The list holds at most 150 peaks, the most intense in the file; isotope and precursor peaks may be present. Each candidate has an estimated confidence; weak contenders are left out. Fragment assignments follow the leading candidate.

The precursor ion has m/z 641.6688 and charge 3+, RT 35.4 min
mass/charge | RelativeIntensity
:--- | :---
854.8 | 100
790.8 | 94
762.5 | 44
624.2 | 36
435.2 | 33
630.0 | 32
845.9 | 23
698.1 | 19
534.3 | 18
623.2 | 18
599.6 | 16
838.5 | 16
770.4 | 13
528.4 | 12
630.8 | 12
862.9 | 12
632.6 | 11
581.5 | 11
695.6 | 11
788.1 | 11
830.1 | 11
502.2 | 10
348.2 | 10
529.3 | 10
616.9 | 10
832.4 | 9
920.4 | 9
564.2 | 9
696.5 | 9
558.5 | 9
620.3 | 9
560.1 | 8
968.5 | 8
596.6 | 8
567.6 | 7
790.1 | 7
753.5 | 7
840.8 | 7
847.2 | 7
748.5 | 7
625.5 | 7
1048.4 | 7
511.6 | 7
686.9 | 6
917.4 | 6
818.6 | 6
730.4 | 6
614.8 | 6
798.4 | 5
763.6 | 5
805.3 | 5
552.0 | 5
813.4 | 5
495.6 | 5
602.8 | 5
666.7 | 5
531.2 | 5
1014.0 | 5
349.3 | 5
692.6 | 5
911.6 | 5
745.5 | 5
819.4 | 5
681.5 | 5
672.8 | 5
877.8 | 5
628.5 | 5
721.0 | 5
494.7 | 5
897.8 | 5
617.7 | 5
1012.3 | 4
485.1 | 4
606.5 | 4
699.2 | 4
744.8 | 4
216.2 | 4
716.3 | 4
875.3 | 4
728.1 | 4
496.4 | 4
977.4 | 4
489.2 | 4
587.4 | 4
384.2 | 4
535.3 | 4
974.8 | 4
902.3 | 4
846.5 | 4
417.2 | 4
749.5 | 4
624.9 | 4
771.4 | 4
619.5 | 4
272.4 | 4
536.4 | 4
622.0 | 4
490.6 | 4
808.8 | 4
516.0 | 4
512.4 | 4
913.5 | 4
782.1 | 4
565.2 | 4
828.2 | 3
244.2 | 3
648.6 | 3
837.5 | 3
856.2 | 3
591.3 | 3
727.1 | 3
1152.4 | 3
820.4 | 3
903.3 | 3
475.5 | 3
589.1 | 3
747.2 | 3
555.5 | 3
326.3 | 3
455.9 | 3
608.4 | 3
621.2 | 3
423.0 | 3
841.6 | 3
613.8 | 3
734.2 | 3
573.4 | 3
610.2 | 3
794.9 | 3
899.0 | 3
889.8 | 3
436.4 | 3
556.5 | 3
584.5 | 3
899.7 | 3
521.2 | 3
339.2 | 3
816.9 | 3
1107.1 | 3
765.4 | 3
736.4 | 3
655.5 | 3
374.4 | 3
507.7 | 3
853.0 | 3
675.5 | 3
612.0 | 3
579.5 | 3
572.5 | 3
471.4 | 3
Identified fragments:
| m/z | ion |
|---|---|
| 348.2 | y4 |
| 435.2 | y5 +S |
| 534.3 | y6 +V |
| 762.5 | y8 +DL |
| 502.2 | y10++ +KI |
| 560.1 | y11++ +D |
| 698.1 | y13++ +YL |
| 790.8 | y15++ +GQ |
| 854.8 | y16++ +Q |
| 216.2 | b2 +TN |
| 920.4 | b8 |
| 581.5 | b10++ +KI |
| 695.6 | b12++ +DL |
| 630.0 | b11-H2O++ |
| 436.4 | y5 isotope |
| 535.3 | y6 isotope |
| 763.6 | y8 isotope |
Leading candidate: TNQGQYLDKIDLVSGSGK (confidence 0.99)
Modifications: none | Theoretical neutral mass: 1921.9745 Da | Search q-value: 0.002

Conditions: The study examines how salt (NaCl) concentration in the growth medium affects squalene metabolism in the thraustochytrid Thraustochytrium sp. ATCC 26185. Cells grown at 0 and 5 g/L NaCl were harvested at the point of highest specific squalene productivity and compared by fractionated proteomics. Sample details: organism: Thraustochytrium sp; strain: ATCC 26185; material: cells; treatment: NaCl 0 g/L. Protease used: trypsin. MS2 fragmentation method: CID. Low-resolution MS/MS; allow 0.5 m/z on fragment masses.